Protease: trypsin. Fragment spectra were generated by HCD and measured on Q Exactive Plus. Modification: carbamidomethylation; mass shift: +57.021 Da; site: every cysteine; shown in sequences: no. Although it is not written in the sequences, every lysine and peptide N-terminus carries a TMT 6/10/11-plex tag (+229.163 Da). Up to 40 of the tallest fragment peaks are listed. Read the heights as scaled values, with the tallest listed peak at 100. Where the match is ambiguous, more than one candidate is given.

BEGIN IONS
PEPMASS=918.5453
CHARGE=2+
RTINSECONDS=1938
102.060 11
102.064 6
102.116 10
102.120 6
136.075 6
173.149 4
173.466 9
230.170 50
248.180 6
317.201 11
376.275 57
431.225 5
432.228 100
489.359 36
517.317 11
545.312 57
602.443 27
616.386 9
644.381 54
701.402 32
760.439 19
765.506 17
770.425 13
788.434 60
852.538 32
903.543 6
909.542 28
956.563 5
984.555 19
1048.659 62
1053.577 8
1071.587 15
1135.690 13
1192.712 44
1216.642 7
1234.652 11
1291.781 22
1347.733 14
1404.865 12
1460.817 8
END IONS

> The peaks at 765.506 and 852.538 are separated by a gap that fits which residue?
The difference is 87.032, which corresponds to serine (S), residue mass 87.032.

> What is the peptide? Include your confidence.
SDIVGSPVSYLLK (99%)

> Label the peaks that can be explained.
432.228: b2
1048.659: y7
788.434: b6
545.312: b3
376.275: y1
644.381: b4
230.170: cleaved tag
1192.712: y9
489.359: y2
701.402: b5
852.538: y5
909.542: precursor-H2O^2
602.443: y3
1291.781: y10
984.555: b8
760.439: a6
765.506: y4
1071.587: b9
1347.733: b11
770.425: b6-H2O
1135.690: y8
1404.865: y11
517.317: a3
317.201: b1
1234.652: b10
616.386: a4
1460.817: b12
1053.577: b9-H2O
1216.642: b10-H2O
136.075: imm. Y
956.563: a8